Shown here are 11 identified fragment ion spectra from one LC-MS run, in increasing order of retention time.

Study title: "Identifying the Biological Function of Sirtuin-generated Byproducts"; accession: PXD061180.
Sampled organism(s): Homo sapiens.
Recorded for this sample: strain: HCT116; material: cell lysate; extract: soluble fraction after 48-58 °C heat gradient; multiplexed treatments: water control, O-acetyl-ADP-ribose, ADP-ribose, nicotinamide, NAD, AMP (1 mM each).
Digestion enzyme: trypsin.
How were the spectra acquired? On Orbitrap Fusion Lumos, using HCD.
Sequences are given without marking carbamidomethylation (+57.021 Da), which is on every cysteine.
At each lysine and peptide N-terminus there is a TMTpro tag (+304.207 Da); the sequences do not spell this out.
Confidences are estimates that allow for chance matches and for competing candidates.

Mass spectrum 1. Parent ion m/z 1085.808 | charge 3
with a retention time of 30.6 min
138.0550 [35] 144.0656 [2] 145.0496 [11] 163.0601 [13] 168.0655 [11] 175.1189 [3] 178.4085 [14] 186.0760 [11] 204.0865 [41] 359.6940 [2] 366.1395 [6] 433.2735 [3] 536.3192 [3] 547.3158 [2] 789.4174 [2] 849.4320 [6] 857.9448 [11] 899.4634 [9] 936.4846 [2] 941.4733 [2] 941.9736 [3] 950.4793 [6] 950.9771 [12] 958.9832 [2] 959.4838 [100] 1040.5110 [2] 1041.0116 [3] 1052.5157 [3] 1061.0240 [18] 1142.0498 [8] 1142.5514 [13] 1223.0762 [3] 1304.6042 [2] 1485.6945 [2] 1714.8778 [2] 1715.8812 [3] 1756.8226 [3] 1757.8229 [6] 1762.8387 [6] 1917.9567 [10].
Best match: QNNGAFN[+1540.5285]ETLFR
Certainty: probable
Other contenders: n/a
Intensity explained: 73%
Species: Homo sapiens
Fragment assignments:
138.0550 [35](oxonium HexNAc fragment) 144.0656 [2](oxonium HexNAc fragment) 145.0496 [11](n/a) 163.0601 [13](n/a) 168.0655 [11](oxonium HexNAc-2H2O) 175.1189 [3](y1) 178.4085 [14](n/a) 186.0760 [11](oxonium HexNAc-H2O) 204.0865 [41](oxonium HexNAc) 359.6940 [2](n/a) 366.1395 [6](oxonium HexHexNAc) 433.2735 [3](b1) 536.3192 [3](y4) 547.3158 [2](b2) 789.4174 [2](b5) 849.4320 [6](n/a) 857.9448 [11](Y0++) 899.4634 [9](n/a) 936.4846 [2](b6) 941.4733 [2](n/a) 941.9736 [3](n/a) 950.4793 [6](n/a) 950.9771 [12](n/a) 958.9832 [2](n/a) 959.4838 [100](Y1++) 1040.5110 [2](n/a) 1041.0116 [3](n/a) 1052.5157 [3](n/a) 1061.0240 [18](Y2++) 1142.0498 [8](Y3++) 1142.5514 [13](Y3++ isotope) 1223.0762 [3](Y4++) 1304.6042 [2](n/a) 1485.6945 [2](n/a) 1714.8778 [2](Y0) 1715.8812 [3](Y0 isotope) 1756.8226 [3](n/a) 1757.8229 [6](n/a) 1762.8387 [6](n/a) 1917.9567 [10](Y1).

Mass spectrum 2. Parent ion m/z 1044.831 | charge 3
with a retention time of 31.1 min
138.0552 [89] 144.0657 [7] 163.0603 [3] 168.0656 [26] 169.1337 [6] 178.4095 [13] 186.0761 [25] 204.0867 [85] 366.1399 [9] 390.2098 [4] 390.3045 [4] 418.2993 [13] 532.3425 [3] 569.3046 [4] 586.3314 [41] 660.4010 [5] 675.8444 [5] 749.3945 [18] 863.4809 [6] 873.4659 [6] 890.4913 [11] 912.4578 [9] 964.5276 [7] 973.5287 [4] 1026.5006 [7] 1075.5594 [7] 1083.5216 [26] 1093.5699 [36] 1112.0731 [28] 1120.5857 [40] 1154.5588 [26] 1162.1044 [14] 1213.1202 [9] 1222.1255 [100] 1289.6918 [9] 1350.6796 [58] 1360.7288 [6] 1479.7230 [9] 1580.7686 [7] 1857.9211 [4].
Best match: LN[+892.3172]QTEPVAGNYYPVNTR
Certainty: probable
Other contenders: n/a
Intensity explained: 81%
Species: Homo sapiens
Fragment assignments:
138.0552 [89](oxonium HexNAc fragment) 144.0657 [7](oxonium HexNAc fragment) 163.0603 [3](n/a) 168.0656 [26](oxonium HexNAc-2H2O) 169.1337 [6](n/a) 178.4095 [13](n/a) 186.0761 [25](oxonium HexNAc-H2O) 204.0867 [85](oxonium HexNAc) 366.1399 [9](oxonium HexHexNAc) 390.2098 [4](y3) 390.3045 [4](a1) 418.2993 [13](b1) 532.3425 [3](b2) 569.3046 [4](y5-NH3) 586.3314 [41](y5) 660.4010 [5](b3) 675.8444 [5](y12++) 749.3945 [18](y6) 863.4809 [6](n/a) 873.4659 [6](b5-NH3) 890.4913 [11](b5) 912.4578 [9](y7) 964.5276 [7](n/a) 973.5287 [4](n/a) 1026.5006 [7](y8) 1075.5594 [7](n/a) 1083.5216 [26](y9) 1093.5699 [36](n/a) 1112.0731 [28](n/a) 1120.5857 [40](Y0++) 1154.5588 [26](y10) 1162.1044 [14](n/a) 1213.1202 [9](n/a) 1222.1255 [100](Y1++) 1289.6918 [9](n/a) 1350.6796 [58](y12) 1360.7288 [6](n/a) 1479.7230 [9](y13) 1580.7686 [7](y14) 1857.9211 [4](n/a).

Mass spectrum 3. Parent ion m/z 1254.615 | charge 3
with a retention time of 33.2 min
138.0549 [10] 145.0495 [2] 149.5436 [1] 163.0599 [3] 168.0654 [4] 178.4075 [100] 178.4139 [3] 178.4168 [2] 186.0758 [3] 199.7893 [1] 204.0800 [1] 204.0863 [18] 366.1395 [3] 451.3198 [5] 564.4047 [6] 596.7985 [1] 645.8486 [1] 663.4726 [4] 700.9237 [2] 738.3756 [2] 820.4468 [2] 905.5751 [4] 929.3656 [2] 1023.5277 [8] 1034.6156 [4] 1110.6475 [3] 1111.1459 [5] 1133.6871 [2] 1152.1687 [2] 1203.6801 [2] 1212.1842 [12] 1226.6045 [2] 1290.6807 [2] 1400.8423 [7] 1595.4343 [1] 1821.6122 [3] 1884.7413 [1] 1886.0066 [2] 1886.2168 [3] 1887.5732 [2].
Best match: AN[+1540.5285]TTQPGIVEGGQVLK at M+1
Certainty: probable
Other contenders: n/a
Intensity explained: 39%
Species: Homo sapiens
Fragment assignments:
138.0549 [10](oxonium HexNAc fragment) 145.0495 [2](n/a) 149.5436 [1](n/a) 163.0599 [3](n/a) 168.0654 [4](oxonium HexNAc-2H2O) 178.4075 [100](n/a) 178.4139 [3](n/a) 178.4168 [2](n/a) 186.0758 [3](oxonium HexNAc-H2O) 199.7893 [1](n/a) 204.0800 [1](n/a) 204.0863 [18](oxonium HexNAc) 366.1395 [3](oxonium HexHexNAc) 451.3198 [5](y1) 564.4047 [6](y2) 596.7985 [1](n/a) 645.8486 [1](n/a) 663.4726 [4](y3) 700.9237 [2](y11++) 738.3756 [2](n/a) 820.4468 [2](b5) 905.5751 [4](y6) 929.3656 [2](n/a) 1023.5277 [8](n/a) 1034.6156 [4](y7) 1110.6475 [3](Y0++) 1111.1459 [5](Y0++ isotope) 1133.6871 [2](y8) 1152.1687 [2](n/a) 1203.6801 [2](n/a) 1212.1842 [12](Y1++) 1226.6045 [2](n/a) 1290.6807 [2](n/a) 1400.8423 [7](y11) 1595.4343 [1](n/a) 1821.6122 [3](n/a) 1884.7413 [1](n/a) 1886.0066 [2](n/a) 1886.2168 [3](n/a) 1887.5732 [2](n/a).

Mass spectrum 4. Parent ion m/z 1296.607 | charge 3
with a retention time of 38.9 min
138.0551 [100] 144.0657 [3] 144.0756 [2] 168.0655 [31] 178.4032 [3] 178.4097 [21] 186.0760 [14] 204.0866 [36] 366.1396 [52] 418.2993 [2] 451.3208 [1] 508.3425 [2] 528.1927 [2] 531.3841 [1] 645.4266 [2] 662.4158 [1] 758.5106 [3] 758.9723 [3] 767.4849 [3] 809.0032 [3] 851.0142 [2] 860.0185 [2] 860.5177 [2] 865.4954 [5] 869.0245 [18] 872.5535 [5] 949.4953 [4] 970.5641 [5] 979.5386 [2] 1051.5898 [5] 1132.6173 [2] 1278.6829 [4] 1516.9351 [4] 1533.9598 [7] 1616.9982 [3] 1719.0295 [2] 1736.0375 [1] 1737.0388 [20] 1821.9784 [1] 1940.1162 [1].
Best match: LLNINPN[+2352.8460]K at M+1
Certainty: probable
Other contenders: n/a
Intensity explained: 83%
Species: Homo sapiens
Fragment assignments:
138.0551 [100](oxonium HexNAc fragment) 144.0657 [3](oxonium HexNAc fragment) 144.0756 [2](n/a) 168.0655 [31](oxonium HexNAc-2H2O) 178.4032 [3](n/a) 178.4097 [21](n/a) 186.0760 [14](oxonium HexNAc-H2O) 204.0866 [36](oxonium HexNAc) 366.1396 [52](oxonium HexHexNAc) 418.2993 [2](b1) 451.3208 [1](y1) 508.3425 [2](n/a) 528.1927 [2](oxonium Hex2HexNAc) 531.3841 [1](b2) 645.4266 [2](b3) 662.4158 [1](y3) 758.5106 [3](b4) 758.9723 [3](n/a) 767.4849 [3](Y0++) 809.0032 [3](n/a) 851.0142 [2](n/a) 860.0185 [2](n/a) 860.5177 [2](n/a) 865.4954 [5](n/a) 869.0245 [18](Y1++) 872.5535 [5](b5) 949.4953 [4](n/a) 970.5641 [5](Y2++) 979.5386 [2](n/a) 1051.5898 [5](Y3++) 1132.6173 [2](Y4++) 1278.6829 [4](n/a) 1516.9351 [4](n/a) 1533.9598 [7](Y0) 1616.9982 [3](n/a) 1719.0295 [2](n/a) 1736.0375 [1](n/a) 1737.0388 [20](Y1) 1821.9784 [1](n/a) 1940.1162 [1](Y2).

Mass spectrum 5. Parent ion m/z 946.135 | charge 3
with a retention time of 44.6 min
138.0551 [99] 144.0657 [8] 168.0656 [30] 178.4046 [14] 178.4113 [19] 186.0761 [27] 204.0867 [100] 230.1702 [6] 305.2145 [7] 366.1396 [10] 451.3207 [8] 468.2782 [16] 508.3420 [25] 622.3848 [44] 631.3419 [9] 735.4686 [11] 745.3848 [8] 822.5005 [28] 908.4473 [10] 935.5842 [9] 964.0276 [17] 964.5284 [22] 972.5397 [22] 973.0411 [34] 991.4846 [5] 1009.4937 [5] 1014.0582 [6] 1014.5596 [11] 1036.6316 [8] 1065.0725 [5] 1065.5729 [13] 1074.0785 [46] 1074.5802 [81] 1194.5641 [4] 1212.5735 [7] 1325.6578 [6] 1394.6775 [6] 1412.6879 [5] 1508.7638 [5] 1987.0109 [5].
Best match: YYN[+892.3172]YTLSINGK
Certainty: probable
Other contenders: n/a
Intensity explained: 81%
Species: Homo sapiens
Fragment assignments:
138.0551 [99](oxonium HexNAc fragment) 144.0657 [8](oxonium HexNAc fragment) 168.0656 [30](oxonium HexNAc-2H2O) 178.4046 [14](n/a) 178.4113 [19](n/a) 186.0761 [27](oxonium HexNAc-H2O) 204.0867 [100](oxonium HexNAc) 230.1702 [6](n/a) 305.2145 [7](tag ion) 366.1396 [10](oxonium HexHexNAc) 451.3207 [8](y1) 468.2782 [16](b1) 508.3420 [25](y2) 622.3848 [44](y3) 631.3419 [9](b2) 735.4686 [11](y4) 745.3848 [8](b3) 822.5005 [28](y5) 908.4473 [10](b4) 935.5842 [9](y6) 964.0276 [17](n/a) 964.5284 [22](n/a) 972.5397 [22](Y0++) 973.0411 [34](Y0++ isotope) 991.4846 [5](b5-H2O) 1009.4937 [5](b5) 1014.0582 [6](n/a) 1014.5596 [11](n/a) 1036.6316 [8](y7) 1065.0725 [5](n/a) 1065.5729 [13](n/a) 1074.0785 [46](Y1++) 1074.5802 [81](Y1++ isotope) 1194.5641 [4](n/a) 1212.5735 [7](n/a) 1325.6578 [6](n/a) 1394.6775 [6](n/a) 1412.6879 [5](n/a) 1508.7638 [5](n/a) 1987.0109 [5](n/a).

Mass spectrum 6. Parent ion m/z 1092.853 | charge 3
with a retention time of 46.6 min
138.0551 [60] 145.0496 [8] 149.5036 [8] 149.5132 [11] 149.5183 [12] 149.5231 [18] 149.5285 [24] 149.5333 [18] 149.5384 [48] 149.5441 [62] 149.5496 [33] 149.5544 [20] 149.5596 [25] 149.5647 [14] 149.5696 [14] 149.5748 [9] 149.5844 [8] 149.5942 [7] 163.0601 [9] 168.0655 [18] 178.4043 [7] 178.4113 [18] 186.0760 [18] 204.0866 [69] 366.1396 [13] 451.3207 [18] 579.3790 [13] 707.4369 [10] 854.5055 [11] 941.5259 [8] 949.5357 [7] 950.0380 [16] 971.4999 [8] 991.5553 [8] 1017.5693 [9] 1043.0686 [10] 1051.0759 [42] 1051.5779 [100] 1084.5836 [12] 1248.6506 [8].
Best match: N[+1378.4757]YSVLYFQQK
Certainty: probable
Other contenders: n/a
Intensity explained: 47%
Species: Homo sapiens
Fragment assignments:
138.0551 [60](oxonium HexNAc fragment) 145.0496 [8](n/a) 149.5036 [8](n/a) 149.5132 [11](n/a) 149.5183 [12](n/a) 149.5231 [18](n/a) 149.5285 [24](n/a) 149.5333 [18](n/a) 149.5384 [48](n/a) 149.5441 [62](n/a) 149.5496 [33](n/a) 149.5544 [20](n/a) 149.5596 [25](n/a) 149.5647 [14](n/a) 149.5696 [14](n/a) 149.5748 [9](n/a) 149.5844 [8](n/a) 149.5942 [7](n/a) 163.0601 [9](n/a) 168.0655 [18](oxonium HexNAc-2H2O) 178.4043 [7](n/a) 178.4113 [18](n/a) 186.0760 [18](oxonium HexNAc-H2O) 204.0866 [69](oxonium HexNAc) 366.1396 [13](oxonium HexHexNAc) 451.3207 [18](y1) 579.3790 [13](y2) 707.4369 [10](y3) 854.5055 [11](y4) 941.5259 [8](n/a) 949.5357 [7](Y0++) 950.0380 [16](n/a) 971.4999 [8](n/a) 991.5553 [8](n/a) 1017.5693 [9](y5) 1043.0686 [10](n/a) 1051.0759 [42](Y1++) 1051.5779 [100](Y1++ isotope) 1084.5836 [12](n/a) 1248.6506 [8](n/a).

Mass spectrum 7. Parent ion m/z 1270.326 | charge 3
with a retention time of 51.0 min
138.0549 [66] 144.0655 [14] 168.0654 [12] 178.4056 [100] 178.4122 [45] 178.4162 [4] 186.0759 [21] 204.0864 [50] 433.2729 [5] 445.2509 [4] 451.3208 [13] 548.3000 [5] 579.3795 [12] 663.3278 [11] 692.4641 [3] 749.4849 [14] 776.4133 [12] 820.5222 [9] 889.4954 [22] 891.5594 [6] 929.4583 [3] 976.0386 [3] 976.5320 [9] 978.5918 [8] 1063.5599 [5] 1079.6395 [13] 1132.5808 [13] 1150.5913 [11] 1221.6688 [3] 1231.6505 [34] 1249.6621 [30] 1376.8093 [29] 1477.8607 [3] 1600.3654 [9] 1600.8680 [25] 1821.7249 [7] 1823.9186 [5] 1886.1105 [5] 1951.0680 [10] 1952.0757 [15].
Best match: QDDLISSSVPSTTSTPTVTSAAGLQK with O-linked sugar of composition HexNAc3 (+609.238 Da) (unlocalised)
Certainty: probable
Other contenders: n/a
Fragment assignments:
138.0549 [66](oxonium HexNAc fragment) 144.0655 [14](oxonium HexNAc fragment) 168.0654 [12](oxonium HexNAc-2H2O) 178.4056 [100](n/a) 178.4122 [45](n/a) 178.4162 [4](n/a) 186.0759 [21](oxonium HexNAc-H2O) 204.0864 [50](oxonium HexNAc) 433.2729 [5](b1) 445.2509 [4](n/a) 451.3208 [13](y1) 548.3000 [5](b2) 579.3795 [12](y2) 663.3278 [11](b3) 692.4641 [3](y3) 749.4849 [14](y4) 776.4133 [12](b4) 820.5222 [9](y5) 889.4954 [22](b5) 891.5594 [6](y6) 929.4583 [3](n/a) 976.0386 [3](y17++) 976.5320 [9](b6) 978.5918 [8](y7) 1063.5599 [5](b7) 1079.6395 [13](y8) 1132.5808 [13](b8-H2O) 1150.5913 [11](b8) 1221.6688 [3](a9) 1231.6505 [34](b9-H2O) 1249.6621 [30](b9) 1376.8093 [29](y11) 1477.8607 [3](y12) 1600.3654 [9](Y0++) 1600.8680 [25](Y0++ isotope) 1821.7249 [7](n/a) 1823.9186 [5](b15) 1886.1105 [5](n/a) 1951.0680 [10](y17) 1952.0757 [15](y17 isotope).

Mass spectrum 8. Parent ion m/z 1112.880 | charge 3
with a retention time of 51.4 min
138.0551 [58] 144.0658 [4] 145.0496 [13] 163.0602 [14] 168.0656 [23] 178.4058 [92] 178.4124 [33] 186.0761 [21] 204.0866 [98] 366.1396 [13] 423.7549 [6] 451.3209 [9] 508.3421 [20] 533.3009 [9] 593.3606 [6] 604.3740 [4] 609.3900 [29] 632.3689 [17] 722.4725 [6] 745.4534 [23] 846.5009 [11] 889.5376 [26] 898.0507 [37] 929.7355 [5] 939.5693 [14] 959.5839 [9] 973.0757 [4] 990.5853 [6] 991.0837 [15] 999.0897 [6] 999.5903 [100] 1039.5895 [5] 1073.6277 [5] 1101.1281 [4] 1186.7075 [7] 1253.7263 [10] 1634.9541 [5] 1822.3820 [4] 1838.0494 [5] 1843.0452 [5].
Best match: NNVITLN[+1540.5285]ITGK at M+1
Certainty: probable
Other contenders: n/a
Intensity explained: 65%
Species: Homo sapiens
Fragment assignments:
138.0551 [58](oxonium HexNAc fragment) 144.0658 [4](oxonium HexNAc fragment) 145.0496 [13](n/a) 163.0602 [14](n/a) 168.0656 [23](oxonium HexNAc-2H2O) 178.4058 [92](n/a) 178.4124 [33](n/a) 186.0761 [21](oxonium HexNAc-H2O) 204.0866 [98](oxonium HexNAc) 366.1396 [13](oxonium HexHexNAc) 423.7549 [6](n/a) 451.3209 [9](y1) 508.3421 [20](y2) 533.3009 [9](b2) 593.3606 [6](n/a) 604.3740 [4](a3) 609.3900 [29](y3) 632.3689 [17](b3) 722.4725 [6](y4) 745.4534 [23](b4) 846.5009 [11](b5) 889.5376 [26](n/a) 898.0507 [37](Y0++) 929.7355 [5](n/a) 939.5693 [14](n/a) 959.5839 [9](b6) 973.0757 [4](n/a) 990.5853 [6](n/a) 991.0837 [15](n/a) 999.0897 [6](n/a) 999.5903 [100](Y1++) 1039.5895 [5](n/a) 1073.6277 [5](b7) 1101.1281 [4](Y2++) 1186.7075 [7](b8) 1253.7263 [10](n/a) 1634.9541 [5](n/a) 1822.3820 [4](n/a) 1838.0494 [5](n/a) 1843.0452 [5](n/a).

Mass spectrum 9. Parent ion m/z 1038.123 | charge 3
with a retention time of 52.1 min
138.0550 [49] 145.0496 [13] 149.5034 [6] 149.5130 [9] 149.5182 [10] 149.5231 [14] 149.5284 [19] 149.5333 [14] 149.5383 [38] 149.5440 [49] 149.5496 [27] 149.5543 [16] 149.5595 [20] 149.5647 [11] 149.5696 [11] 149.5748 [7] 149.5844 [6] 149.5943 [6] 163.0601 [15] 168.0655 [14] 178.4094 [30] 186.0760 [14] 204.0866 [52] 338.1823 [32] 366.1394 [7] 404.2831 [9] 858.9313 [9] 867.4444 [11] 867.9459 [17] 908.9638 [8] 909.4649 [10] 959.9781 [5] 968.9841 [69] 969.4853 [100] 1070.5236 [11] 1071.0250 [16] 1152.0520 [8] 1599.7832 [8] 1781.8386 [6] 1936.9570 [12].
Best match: VWN[+1378.4757]STFIEDYR
Certainty: probable
Other contenders: n/a
Intensity explained: 52%
Species: Homo sapiens
Fragment assignments:
138.0550 [49](oxonium HexNAc fragment) 145.0496 [13](n/a) 149.5034 [6](n/a) 149.5130 [9](n/a) 149.5182 [10](n/a) 149.5231 [14](n/a) 149.5284 [19](n/a) 149.5333 [14](n/a) 149.5383 [38](n/a) 149.5440 [49](n/a) 149.5496 [27](n/a) 149.5543 [16](n/a) 149.5595 [20](n/a) 149.5647 [11](n/a) 149.5696 [11](n/a) 149.5748 [7](n/a) 149.5844 [6](n/a) 149.5943 [6](n/a) 163.0601 [15](n/a) 168.0655 [14](oxonium HexNAc-2H2O) 178.4094 [30](n/a) 186.0760 [14](oxonium HexNAc-H2O) 204.0866 [52](oxonium HexNAc) 338.1823 [32](y2) 366.1394 [7](oxonium HexHexNAc) 404.2831 [9](b1) 858.9313 [9](n/a) 867.4444 [11](Y0++) 867.9459 [17](Y0++ isotope) 908.9638 [8](n/a) 909.4649 [10](n/a) 959.9781 [5](n/a) 968.9841 [69](Y1++) 969.4853 [100](Y1++ isotope) 1070.5236 [11](Y2++) 1071.0250 [16](Y2++ isotope) 1152.0520 [8](n/a) 1599.7832 [8](n/a) 1781.8386 [6](n/a) 1936.9570 [12](Y1).

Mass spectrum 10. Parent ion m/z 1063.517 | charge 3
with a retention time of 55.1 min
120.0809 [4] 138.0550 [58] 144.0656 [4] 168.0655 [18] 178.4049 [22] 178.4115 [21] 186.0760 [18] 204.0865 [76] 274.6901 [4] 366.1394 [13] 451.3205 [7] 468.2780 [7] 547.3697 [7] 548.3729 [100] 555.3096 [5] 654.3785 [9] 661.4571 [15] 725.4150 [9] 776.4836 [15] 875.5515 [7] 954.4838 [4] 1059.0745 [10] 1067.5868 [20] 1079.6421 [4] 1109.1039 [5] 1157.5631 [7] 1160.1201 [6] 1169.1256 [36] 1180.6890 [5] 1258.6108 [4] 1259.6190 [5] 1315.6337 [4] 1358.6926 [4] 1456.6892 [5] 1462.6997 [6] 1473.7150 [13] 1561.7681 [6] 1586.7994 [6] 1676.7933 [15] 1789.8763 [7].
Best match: YSVAN[+1054.3700]DTGFVDIPK
Certainty: probable
Other contenders: n/a
Intensity explained: 80%
Species: Homo sapiens
Fragment assignments:
120.0809 [4](imm(F)) 138.0550 [58](oxonium HexNAc fragment) 144.0656 [4](oxonium HexNAc fragment) 168.0655 [18](oxonium HexNAc-2H2O) 178.4049 [22](n/a) 178.4115 [21](n/a) 186.0760 [18](oxonium HexNAc-H2O) 204.0865 [76](oxonium HexNAc) 274.6901 [4](y2++) 366.1394 [13](oxonium HexHexNAc) 451.3205 [7](y1) 468.2780 [7](b1) 547.3697 [7](n/a) 548.3729 [100](y2) 555.3096 [5](b2) 654.3785 [9](b3) 661.4571 [15](y3) 725.4150 [9](b4) 776.4836 [15](y4) 875.5515 [7](y5) 954.4838 [4](b6) 1059.0745 [10](n/a) 1067.5868 [20](Y0++) 1079.6421 [4](y7) 1109.1039 [5](n/a) 1157.5631 [7](n/a) 1160.1201 [6](n/a) 1169.1256 [36](Y1++) 1180.6890 [5](y8) 1258.6108 [4](n/a) 1259.6190 [5](b9) 1315.6337 [4](n/a) 1358.6926 [4](b10) 1456.6892 [5](b11-NH3) 1462.6997 [6](n/a) 1473.7150 [13](b11) 1561.7681 [6](n/a) 1586.7994 [6](b12) 1676.7933 [15](n/a) 1789.8763 [7](n/a).

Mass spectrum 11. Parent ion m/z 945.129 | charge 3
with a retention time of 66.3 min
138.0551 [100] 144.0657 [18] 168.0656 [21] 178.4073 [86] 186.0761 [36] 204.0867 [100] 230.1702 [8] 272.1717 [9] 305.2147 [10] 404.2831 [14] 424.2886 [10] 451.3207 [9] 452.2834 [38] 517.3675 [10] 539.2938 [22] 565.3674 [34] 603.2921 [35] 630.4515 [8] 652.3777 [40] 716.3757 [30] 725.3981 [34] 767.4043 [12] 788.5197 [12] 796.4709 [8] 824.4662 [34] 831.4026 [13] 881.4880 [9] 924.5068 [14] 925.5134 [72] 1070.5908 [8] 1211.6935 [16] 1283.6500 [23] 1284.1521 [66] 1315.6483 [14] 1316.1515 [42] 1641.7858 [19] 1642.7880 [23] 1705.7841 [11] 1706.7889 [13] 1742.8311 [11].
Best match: FICVTPTTCSNTIDLPM[+15.9949]SPR with O-linked sugar of composition HexNAc1 (+203.079 Da); the site is not settled
Certainty: probable
Other contenders: n/a
Fragment assignments:
138.0551 [100](oxonium HexNAc fragment) 144.0657 [18](oxonium HexNAc fragment) 168.0656 [21](oxonium HexNAc-2H2O) 178.4073 [86](n/a) 186.0761 [36](oxonium HexNAc-H2O) 204.0867 [100](oxonium HexNAc) 230.1702 [8](n/a) 272.1717 [9](y2) 305.2147 [10](tag ion) 404.2831 [14](n/a) 424.2886 [10](a1) 451.3207 [9](n/a) 452.2834 [38](b1) 517.3675 [10](n/a) 539.2938 [22](y5-CH4SO) 565.3674 [34](b2) 603.2921 [35](y5) 630.4515 [8](n/a) 652.3777 [40](y6-CH4SO) 716.3757 [30](y6) 725.3981 [34](b3) 767.4043 [12](y7-CH4SO) 788.5197 [12](n/a) 796.4709 [8](a4) 824.4662 [34](b4) 831.4026 [13](y7) 881.4880 [9](n/a) 924.5068 [14](n/a) 925.5134 [72](b5) 1070.5908 [8](n/a) 1211.6935 [16](n/a) 1283.6500 [23](n/a) 1284.1521 [66](n/a) 1315.6483 [14](Y0++) 1316.1515 [42](Y0++ isotope) 1641.7858 [19](y15-CH4SO) 1642.7880 [23](y15-CH4SO isotope) 1705.7841 [11](y15) 1706.7889 [13](y15 isotope) 1742.8311 [11](y16-CH4SO).